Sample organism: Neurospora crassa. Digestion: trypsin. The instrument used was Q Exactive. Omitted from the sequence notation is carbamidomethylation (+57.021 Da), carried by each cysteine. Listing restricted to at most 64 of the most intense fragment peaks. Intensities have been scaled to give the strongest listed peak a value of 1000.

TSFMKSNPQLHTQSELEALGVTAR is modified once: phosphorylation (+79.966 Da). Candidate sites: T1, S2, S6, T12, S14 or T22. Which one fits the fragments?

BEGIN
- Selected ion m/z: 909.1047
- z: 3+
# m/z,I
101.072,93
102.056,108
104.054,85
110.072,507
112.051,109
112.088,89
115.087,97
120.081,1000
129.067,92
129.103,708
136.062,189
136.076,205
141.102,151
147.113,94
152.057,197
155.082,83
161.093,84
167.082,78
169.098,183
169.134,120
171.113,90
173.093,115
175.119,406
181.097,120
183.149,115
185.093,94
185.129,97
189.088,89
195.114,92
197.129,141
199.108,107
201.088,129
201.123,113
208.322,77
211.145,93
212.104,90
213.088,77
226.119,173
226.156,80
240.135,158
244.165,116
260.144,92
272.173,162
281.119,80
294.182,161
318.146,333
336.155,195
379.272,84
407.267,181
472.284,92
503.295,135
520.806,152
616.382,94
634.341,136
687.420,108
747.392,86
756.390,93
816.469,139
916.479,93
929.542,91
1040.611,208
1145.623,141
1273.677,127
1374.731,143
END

Putting the modification on S6 matches b2 at 189.088 and b3 at 336.155; putting it on S2 does not. The site that agrees with b2 at 189.088 and b3 at 336.155 is S6 and not T1. Putting the modification on S6 matches y14++ at 756.390 and y13 at 1374.731; putting it on T12 does not. S6 is the modified position, so the peptide reads TSFMKS(ph)NPQLHTQSELEALGVTAR.

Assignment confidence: probable, 85%
Next best: TSFMKSNPQLHT(ph)QSELEALGVTAR - outside chance, 10%
Peak assignments, assuming the first:
  101.072 imm(Q)
  102.056 imm(E)
  104.054 imm(M)
  110.072 imm(H)
  112.088 imm(R-NH3)
  120.081 imm(F)
  161.093 a2
  175.119 y1
  189.088 b2
  318.146 b3-H2O
  336.155 b3
  503.295 y5
  616.382 y6
  687.420 y7
  747.392 y14-H2O++
  756.390 y14++
  816.469 y8
  916.479 y17-H2O++
  929.542 y9
  1145.623 y11
  1273.677 y12
  1374.731 y13